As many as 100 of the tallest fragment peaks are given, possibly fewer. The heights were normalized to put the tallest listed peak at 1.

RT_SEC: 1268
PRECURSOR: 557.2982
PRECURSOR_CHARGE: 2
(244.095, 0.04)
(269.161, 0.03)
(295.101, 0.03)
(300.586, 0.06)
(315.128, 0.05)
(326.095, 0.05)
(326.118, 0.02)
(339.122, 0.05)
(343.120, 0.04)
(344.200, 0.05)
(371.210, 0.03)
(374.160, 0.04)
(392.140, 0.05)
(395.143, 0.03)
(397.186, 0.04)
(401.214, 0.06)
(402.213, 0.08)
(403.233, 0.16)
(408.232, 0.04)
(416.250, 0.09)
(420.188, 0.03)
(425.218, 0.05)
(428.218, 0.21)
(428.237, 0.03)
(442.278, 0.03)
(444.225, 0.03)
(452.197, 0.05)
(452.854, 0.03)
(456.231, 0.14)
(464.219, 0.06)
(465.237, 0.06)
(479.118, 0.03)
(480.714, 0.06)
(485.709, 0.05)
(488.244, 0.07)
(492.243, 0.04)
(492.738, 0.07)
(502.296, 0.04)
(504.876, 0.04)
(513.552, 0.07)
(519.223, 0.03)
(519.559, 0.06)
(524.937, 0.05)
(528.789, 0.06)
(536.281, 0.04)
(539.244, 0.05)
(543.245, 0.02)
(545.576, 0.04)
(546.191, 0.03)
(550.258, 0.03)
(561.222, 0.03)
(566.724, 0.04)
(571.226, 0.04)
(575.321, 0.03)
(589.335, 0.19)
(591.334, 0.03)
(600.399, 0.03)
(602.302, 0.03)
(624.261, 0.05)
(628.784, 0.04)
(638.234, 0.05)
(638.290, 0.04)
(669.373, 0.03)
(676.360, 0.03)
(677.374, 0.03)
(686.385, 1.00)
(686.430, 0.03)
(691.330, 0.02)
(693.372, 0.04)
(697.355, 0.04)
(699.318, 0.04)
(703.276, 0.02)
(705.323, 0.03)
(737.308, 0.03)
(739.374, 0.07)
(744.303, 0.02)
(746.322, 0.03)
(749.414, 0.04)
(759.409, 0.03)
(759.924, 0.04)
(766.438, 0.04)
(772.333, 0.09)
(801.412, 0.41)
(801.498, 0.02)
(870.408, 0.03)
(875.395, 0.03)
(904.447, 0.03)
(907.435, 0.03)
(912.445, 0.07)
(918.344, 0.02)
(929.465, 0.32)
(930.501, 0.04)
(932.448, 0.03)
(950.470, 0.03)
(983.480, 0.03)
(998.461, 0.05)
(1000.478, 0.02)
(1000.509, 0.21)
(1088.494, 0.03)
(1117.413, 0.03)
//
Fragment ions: 403.23: y3+ +LDR; 502.30: y4+ +V; 589.34: y5+ +S; 686.39: y6+ +P; 801.41: y7+ +D; 401.21: y7++; 929.47: y8+ +Q; 465.24: y8++; 1000.51: y9+ +A; 428.22: b4+; 912.45: y8-NH3+; 456.23: y8-H2O++; 983.48: y9-NH3+; 492.24: y9-NH3++; 244.10: internal QD
Peptide call: IAQDPSVLDR (secure, 99%)
Modifications: none
Formula: C47H80N14O17
Theoretical neutral mass: 1112.5826 Da
Error: -0.7 ppm
Matched intensity: 46%
Protein match: Oxidoreductase, short-chain dehydrogenase/reductase family (BruAb2_0486, Q578M6)
Stretches of unproven order: L8-R10

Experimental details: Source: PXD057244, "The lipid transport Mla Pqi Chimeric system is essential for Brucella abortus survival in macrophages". In terms of species, the sample is from Brucella abortus. Experimental condition: material: cell lysate; extract: Strep-tag affinity pull-down of MpcA (MagStrep XT beads). The protein sample was treated with trypsin for digestion. Acquisition was done on timsTOF Pro.